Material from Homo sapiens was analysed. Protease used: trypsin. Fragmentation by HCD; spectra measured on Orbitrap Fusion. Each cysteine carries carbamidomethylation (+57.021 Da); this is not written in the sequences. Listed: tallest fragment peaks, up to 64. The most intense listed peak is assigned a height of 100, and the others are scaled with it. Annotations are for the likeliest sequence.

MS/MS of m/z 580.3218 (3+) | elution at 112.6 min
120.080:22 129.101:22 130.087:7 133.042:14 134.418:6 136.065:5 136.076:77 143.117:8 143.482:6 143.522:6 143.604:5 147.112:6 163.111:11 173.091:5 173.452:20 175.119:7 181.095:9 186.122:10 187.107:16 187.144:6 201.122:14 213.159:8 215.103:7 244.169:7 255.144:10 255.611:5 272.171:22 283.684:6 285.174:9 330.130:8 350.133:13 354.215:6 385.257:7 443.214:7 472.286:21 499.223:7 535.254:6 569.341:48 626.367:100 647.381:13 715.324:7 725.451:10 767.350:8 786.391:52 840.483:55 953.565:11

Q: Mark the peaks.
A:
175.119 y1
272.171 y2
385.257 y3
472.286 y4
569.341 y5
285.174 y5^2
626.367 y6
786.391 y7
725.451 b7
840.483 b8
953.565 b9
255.144 y2-17
187.107 internal DV-28
201.122 internal SI
215.103 internal DV
330.130 internal DVD
443.214 internal LDVD
133.042 immonium C(cam)

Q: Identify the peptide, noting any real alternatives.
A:
* KVGILDVDLCGPSIPR [0.99]

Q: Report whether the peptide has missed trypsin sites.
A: The missed-cleavage count is 1, with no cut after K1.

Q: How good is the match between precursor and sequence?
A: Theoretical m/z = 580.3222, thus error = -0.7 ppm.

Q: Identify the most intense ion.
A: The ion at m/z 626.367 is y6, corresponding to the last 6 residues (GPSIPR), charge 1+.